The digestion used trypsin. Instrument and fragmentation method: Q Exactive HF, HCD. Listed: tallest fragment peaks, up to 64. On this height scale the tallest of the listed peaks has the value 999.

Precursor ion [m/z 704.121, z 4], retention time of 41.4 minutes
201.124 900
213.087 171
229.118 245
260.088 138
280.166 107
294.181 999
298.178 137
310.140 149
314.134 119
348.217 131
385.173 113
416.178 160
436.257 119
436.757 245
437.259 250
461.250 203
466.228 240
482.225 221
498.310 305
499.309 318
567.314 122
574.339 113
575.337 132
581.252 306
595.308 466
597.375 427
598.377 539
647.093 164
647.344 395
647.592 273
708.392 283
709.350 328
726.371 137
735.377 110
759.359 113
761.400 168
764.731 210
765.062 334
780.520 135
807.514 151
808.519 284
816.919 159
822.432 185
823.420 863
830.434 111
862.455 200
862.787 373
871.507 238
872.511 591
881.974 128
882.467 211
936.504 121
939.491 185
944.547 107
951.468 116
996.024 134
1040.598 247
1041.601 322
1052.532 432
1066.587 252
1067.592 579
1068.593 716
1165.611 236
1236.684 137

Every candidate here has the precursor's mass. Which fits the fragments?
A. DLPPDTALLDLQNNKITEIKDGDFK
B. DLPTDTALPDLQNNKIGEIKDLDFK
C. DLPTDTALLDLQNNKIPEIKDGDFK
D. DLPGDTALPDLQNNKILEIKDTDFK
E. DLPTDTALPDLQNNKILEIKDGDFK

Chosen: A (DLPPDTALLDLQNNKITEIKDGDFK). For the b and y ions, the match counts are 16 for A, 4 for B, 9 for C, 3 for D and 8 for E.

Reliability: 99%
What each peak is: a2 (201.124), b2 (229.118), y2 (294.181), a3 (298.178), int. PPD (310.140), int. PDT (314.134), int. PDTA (385.173), int. KDGD (416.178), y4 (466.228), int. PPDTA (482.225), y5 (581.252), int. PPDTAL (595.308), y23++++ (647.093), y23++++ isotope (647.344), y23++++ 2nd isotope (647.592), y6 (709.350), y13++ (761.400), y14-NH3++ (816.919), y7 (822.432), b8 (823.420), y23+++ (862.455), y23+++ isotope (862.787), y15++ (881.974), b9 (936.504), y16++ (939.491), y8 (951.468), y17++ (996.024), y9 (1052.532), y10 (1165.611)